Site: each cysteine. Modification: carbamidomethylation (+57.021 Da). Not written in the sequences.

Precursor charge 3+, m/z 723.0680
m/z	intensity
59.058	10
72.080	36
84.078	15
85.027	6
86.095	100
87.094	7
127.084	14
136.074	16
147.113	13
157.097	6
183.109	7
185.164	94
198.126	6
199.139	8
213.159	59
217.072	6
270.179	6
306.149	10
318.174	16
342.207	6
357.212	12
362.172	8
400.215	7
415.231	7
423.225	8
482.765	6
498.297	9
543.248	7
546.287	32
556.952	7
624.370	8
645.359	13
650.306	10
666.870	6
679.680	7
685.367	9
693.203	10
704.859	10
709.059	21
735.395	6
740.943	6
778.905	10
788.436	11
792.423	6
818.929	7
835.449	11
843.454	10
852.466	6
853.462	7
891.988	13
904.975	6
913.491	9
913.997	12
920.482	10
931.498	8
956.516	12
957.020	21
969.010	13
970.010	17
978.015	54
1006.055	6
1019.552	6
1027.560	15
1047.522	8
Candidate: IVEGVLSHQLK[Carbamyl]QFVIDGNK (75%)
Neutral mass: 2166.182 Da
Matched peaks:
86.095	L/I immonium
185.164	a2
213.159	b2
978.015	y17++
72.080	V immonium
546.287	y5
318.174	y3
1027.560	y18++
147.113	y1
645.359	y6
969.010	y17-H2O++
913.997	y16++ 13C
357.212	GVLS internal
835.449	y14++
778.905	y13++
920.482	y8
498.297	b5
913.491	y16++
685.367	y18+++
624.370	b11++
342.207	b3
735.395	y12++
666.870	y11++
792.423	y7
270.179	GVL internal
157.097	GV internal
904.975	y16-NH3++

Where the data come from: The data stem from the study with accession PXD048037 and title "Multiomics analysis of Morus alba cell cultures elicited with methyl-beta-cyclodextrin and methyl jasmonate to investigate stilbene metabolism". In terms of species, the sample is from Morus alba. Sample conditions: material: suspension culture cells; extract: total protein, phenol extraction, tryptic digest. Proteins were digested with trypsin. Spectra from 6550 iFunnel Q-TOF LC/MS, fragmentation method CID.